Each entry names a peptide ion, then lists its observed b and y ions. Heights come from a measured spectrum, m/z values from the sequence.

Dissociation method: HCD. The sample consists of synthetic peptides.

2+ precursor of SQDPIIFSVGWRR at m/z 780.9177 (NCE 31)
x:175.119 | i:4 | ion:y(1);
x:216.098 | i:2 | ion:b(2);
x:331.125 | i:3 | ion:b(3);
x:510.791 | i:1 | ion:y(8)²⁺;
x:541.262 | i:1 | ion:b(5);
x:615.859 | i:100 | ion:y(10)²⁺;
x:654.346 | i:1 | ion:b(6);
x:673.389 | i:3 | ion:y(5);
x:760.421 | i:1 | ion:y(6);
x:907.490 | i:2 | ion:y(7);
x:1386.716 | i:1 | ion:b(12)

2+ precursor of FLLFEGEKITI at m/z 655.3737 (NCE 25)
x:132.102 | i:11 | ion:y(1);
x:233.150 | i:17 | ion:y(2);
x:261.160 | i:100 | ion:b(2);
x:346.234 | i:4 | ion:y(3);
x:374.244 | i:30 | ion:b(3);
x:468.755 | i:5 | ion:y(8)²⁺;
x:521.312 | i:8 | ion:b(4);
x:525.297 | i:8 | ion:y(9)²⁺;
x:589.826 | i:9 | ion:b(10)²⁺;
x:603.371 | i:5 | ion:y(5);
x:650.355 | i:7 | ion:b(5);
x:660.393 | i:33 | ion:y(6);
x:789.435 | i:34 | ion:y(7);
x:836.419 | i:8 | ion:b(7);
x:936.504 | i:65 | ion:y(8);
x:964.514 | i:13 | ion:b(8);
x:1049.588 | i:57 | ion:y(9);
x:1077.598 | i:43 | ion:b(9);
x:1178.646 | i:13 | ion:b(10)

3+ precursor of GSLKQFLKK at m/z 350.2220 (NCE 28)
x:145.061 | i:40 | ion:b(2);
x:147.113 | i:63 | ion:y(1);
x:194.650 | i:9 | ion:y(3)²⁺;
x:268.184 | i:8 | ion:y(4)²⁺;
x:275.208 | i:66 | ion:y(2);
x:332.213 | i:5 | ion:y(5)²⁺;
x:386.240 | i:8 | ion:b(4);
x:388.292 | i:37 | ion:y(3);
x:396.261 | i:100 | ion:y(6)²⁺;
x:451.777 | i:5 | ion:b(8)²⁺;
x:452.803 | i:72 | ion:y(7)²⁺;
x:496.319 | i:19 | ion:y(8)²⁺;
x:514.298 | i:27 | ion:b(5);
x:535.360 | i:45 | ion:y(4);
x:661.367 | i:14 | ion:b(6);
x:663.419 | i:75 | ion:y(5);
x:791.514 | i:27 | ion:y(6)

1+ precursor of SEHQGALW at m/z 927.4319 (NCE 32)
x:205.097 | i:5 | ion:y(1);
x:318.181 | i:6 | ion:y(2);
x:354.141 | i:60 | ion:b(3);
x:482.199 | i:46 | ion:b(4);
x:539.221 | i:34 | ion:b(5);
x:574.298 | i:6 | ion:y(5);
x:610.258 | i:100 | ion:b(6);
x:711.357 | i:28 | ion:y(6);
x:723.342 | i:42 | ion:b(7)

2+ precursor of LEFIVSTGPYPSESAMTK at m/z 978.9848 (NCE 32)
x:147.113 | i:3 | ion:y(1);
x:243.134 | i:87 | ion:b(2);
x:248.160 | i:7 | ion:y(2);
x:379.201 | i:6 | ion:y(3);
x:390.202 | i:100 | ion:b(3);
x:450.238 | i:7 | ion:y(4);
x:503.286 | i:17 | ion:b(4);
x:537.270 | i:17 | ion:y(5);
x:584.271 | i:1 | ion:y(11)²⁺;
x:602.355 | i:4 | ion:b(5);
x:666.313 | i:6 | ion:y(6);
x:753.345 | i:3 | ion:y(7);
x:850.398 | i:62 | ion:y(8);
x:1013.461 | i:4 | ion:y(9);
x:1110.514 | i:28 | ion:y(10);
x:1167.535 | i:36 | ion:y(11);
x:1268.583 | i:17 | ion:y(12);
x:1355.615 | i:36 | ion:y(13);
x:1454.683 | i:18 | ion:y(14);
x:1567.767 | i:2 | ion:y(15)

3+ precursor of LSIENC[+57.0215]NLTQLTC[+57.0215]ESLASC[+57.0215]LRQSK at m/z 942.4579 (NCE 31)
x:147.113 | i:26 | ion:y(1);
x:201.123 | i:78 | ion:b(2);
x:234.145 | i:12 | ion:y(2);
x:443.250 | i:18 | ion:b(4);
x:475.248 | i:14 | ion:y(8)²⁺;
x:518.305 | i:10 | ion:y(4);
x:531.790 | i:9 | ion:y(9)²⁺;
x:557.293 | i:22 | ion:b(5);
x:575.306 | i:9 | ion:y(10)²⁺;
x:719.842 | i:13 | ion:y(12)²⁺;
x:770.366 | i:58 | ion:y(13)²⁺;
x:791.419 | i:29 | ion:y(6);
x:826.908 | i:43 | ion:y(14)²⁺;
x:831.367 | i:10 | ion:b(7);
x:878.451 | i:87 | ion:y(7);
x:890.938 | i:32 | ion:y(15)²⁺;
x:941.461 | i:100 | ion:y(16)²⁺;
x:944.451 | i:11 | ion:b(8);
x:949.488 | i:88 | ion:y(8);
x:998.004 | i:43 | ion:y(17)²⁺;
x:1045.498 | i:12 | ion:b(9);
x:1055.025 | i:52 | ion:y(18)²⁺;
x:1062.572 | i:29 | ion:y(9);
x:1135.040 | i:41 | ion:y(19)²⁺;
x:1149.604 | i:53 | ion:y(10);
x:1192.062 | i:56 | ion:y(20)²⁺;
x:1256.583 | i:51 | ion:y(21)²⁺;
x:1278.647 | i:26 | ion:y(11);
x:1313.125 | i:10 | ion:y(22)²⁺;
x:1356.641 | i:13 | ion:y(23)²⁺;
x:1438.678 | i:47 | ion:y(12);
x:1539.725 | i:59 | ion:y(13);
x:1652.809 | i:28 | ion:y(14);
x:1780.868 | i:12 | ion:y(15);
x:1881.916 | i:8 | ion:y(16)

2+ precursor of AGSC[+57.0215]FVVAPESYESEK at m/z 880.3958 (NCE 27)
x:147.113 | i:1 | ion:y(1);
x:216.098 | i:1 | ion:b(3);
x:363.187 | i:5 | ion:y(3);
x:376.129 | i:7 | ion:b(4);
x:492.230 | i:5 | ion:y(4);
x:523.197 | i:15 | ion:b(5);
x:622.265 | i:25 | ion:b(6);
x:655.293 | i:3 | ion:y(5);
x:721.334 | i:17 | ion:b(7);
x:742.325 | i:7 | ion:y(6);
x:792.371 | i:13 | ion:b(8);
x:871.368 | i:4 | ion:y(7);
x:968.421 | i:100 | ion:y(8);
x:1039.458 | i:96 | ion:y(9);
x:1138.526 | i:86 | ion:y(10);
x:1237.595 | i:33 | ion:y(11);
x:1384.663 | i:14 | ion:y(12)